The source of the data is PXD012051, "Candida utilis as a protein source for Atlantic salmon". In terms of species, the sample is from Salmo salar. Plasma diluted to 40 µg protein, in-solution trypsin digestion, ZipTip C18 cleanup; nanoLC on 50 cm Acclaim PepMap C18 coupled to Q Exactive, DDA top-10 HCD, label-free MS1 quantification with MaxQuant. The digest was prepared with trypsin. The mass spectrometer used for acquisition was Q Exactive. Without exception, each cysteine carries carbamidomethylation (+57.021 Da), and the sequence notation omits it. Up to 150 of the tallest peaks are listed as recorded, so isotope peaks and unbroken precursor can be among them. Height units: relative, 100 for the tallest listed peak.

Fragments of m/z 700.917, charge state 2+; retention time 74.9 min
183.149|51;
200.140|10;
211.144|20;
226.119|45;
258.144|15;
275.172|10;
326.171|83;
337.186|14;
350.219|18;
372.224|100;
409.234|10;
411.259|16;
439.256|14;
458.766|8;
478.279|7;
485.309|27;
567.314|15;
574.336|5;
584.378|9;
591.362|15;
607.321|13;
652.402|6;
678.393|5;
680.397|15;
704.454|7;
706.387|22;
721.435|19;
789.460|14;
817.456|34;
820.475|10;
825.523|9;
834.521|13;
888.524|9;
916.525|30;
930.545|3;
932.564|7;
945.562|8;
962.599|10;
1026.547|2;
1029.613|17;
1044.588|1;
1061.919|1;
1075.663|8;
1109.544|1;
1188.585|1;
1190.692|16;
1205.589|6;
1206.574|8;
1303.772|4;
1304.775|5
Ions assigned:
275.172 → y2
372.224 → y3
485.309 → y4
584.378 → y5
721.435 → y6
834.521 → y7
1075.663 → y9
1190.692 → y10
1303.772 → y11
211.144 → b2
326.171 → b3
439.256 → b4
567.314 → b5
680.397 → b6
817.456 → b7
409.234 → b7++
916.525 → b8
458.766 → b8++
1029.613 → b9
258.144 → y2-NH3
183.149 → a2
411.259 → a4
652.402 → a6
789.460 → a7
226.119 → internal-PQ
350.219 → internal-LHV
478.279 → internal-QLHV
1304.775 → y11 isotope
Peptide call: PLDIQLHVLPQK 99%
Modifications: none
Calculated mass: 1399.8187 Da
Explained intensity: 79%
Measured neutral mass: 1399.819 Da
Stretches of unproven order: Q11-K12